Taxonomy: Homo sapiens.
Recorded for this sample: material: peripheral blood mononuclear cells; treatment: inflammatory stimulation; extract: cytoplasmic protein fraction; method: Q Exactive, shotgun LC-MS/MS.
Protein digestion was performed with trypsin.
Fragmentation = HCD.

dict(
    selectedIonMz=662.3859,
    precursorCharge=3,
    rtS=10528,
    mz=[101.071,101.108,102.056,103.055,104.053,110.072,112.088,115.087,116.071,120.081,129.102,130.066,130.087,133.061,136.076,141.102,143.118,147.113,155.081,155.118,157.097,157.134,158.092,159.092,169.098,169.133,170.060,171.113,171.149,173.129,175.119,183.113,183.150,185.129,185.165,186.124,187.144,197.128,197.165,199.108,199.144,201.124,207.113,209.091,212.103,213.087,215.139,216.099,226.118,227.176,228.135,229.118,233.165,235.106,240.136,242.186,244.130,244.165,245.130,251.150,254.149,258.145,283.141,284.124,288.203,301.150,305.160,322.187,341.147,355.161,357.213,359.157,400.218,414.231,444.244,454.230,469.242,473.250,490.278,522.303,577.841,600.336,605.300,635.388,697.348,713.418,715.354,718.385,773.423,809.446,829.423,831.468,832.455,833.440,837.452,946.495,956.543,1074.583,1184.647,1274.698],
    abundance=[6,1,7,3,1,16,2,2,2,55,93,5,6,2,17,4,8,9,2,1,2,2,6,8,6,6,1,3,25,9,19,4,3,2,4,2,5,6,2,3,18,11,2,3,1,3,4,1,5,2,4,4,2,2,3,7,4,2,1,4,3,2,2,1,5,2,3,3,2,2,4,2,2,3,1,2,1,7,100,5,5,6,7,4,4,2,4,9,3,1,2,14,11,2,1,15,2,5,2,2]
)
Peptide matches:
#1 VVLKGDVSLKDIIDPAFR: high, 99%
Modified residues: none | Error: +0.1 ppm | Share of listed intensity explained: 53% | Bonds covered: 12 of 17 | Source protein: Di-N-acetylchitobiase (CTBS, Q01459) | Observed mass: 1984.136 Da | Residues the ladder does not order: G5-V7, S8-L9, P15-A16
Assigned peaks: imm(K) at 101.108, imm(R-17) at 112.088, imm(F) at 120.081, int PA-28 at 141.102, y1-17 at 158.092, int PA at 169.098, a2 at 171.149, int SL-28 at 173.129, y1 at 175.119, int SL-18 at 183.113, int KG at 186.124, b2 at 199.144, int SL at 201.124, int DP at 213.087, int II at 227.176, int DI at 229.118, int LK at 242.186, int KD at 244.130, int DPA at 284.124, int KGD at 301.150, y2-17 at 305.160, y2 at 322.187, int LKD at 357.213, int GDVS at 359.157, int KGDV at 400.218, int LKGD at 414.231, int SLKD at 444.244, y4-17 at 473.250, y4 at 490.278, b11^2 at 577.841, y5 at 605.300, y6 at 718.385, y14^2 at 773.423, y7 at 831.468, y15^2 at 837.452, y8 at 946.495, y9 at 1074.583, y11 at 1274.698